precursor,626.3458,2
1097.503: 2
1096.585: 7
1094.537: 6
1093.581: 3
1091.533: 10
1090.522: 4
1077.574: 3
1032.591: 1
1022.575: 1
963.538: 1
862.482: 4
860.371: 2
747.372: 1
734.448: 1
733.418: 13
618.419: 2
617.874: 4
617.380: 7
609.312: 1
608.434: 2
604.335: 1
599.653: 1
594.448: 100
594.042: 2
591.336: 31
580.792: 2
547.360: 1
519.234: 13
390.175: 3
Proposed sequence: [+304.2071]-SLLDETNR (99%)
Monoisotopic mass: 1250.6791 Da
Bond coverage: 6 of 7
Source protein: Putative integral membrane protein (KY5_4659c, A0A291QDV3)
Protein's organism: Streptomyces formicae
Annotation: y4+ (519.23), b4+ (733.42), b5+ (862.48), b7+ (1077.57), b3+ (618.42), b6+ (963.54), y6+ (747.37)

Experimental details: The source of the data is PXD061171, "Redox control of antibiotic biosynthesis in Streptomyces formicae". The origin of the sample is Streptomyces formicae. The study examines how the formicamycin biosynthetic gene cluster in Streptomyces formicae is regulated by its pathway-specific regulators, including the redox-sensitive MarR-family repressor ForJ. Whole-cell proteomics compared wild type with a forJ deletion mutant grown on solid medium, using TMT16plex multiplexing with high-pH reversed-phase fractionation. For digestion, trypsin was used. The peptide ions were fragmented by CID; the mass spectrometer was Orbitrap Eclipse.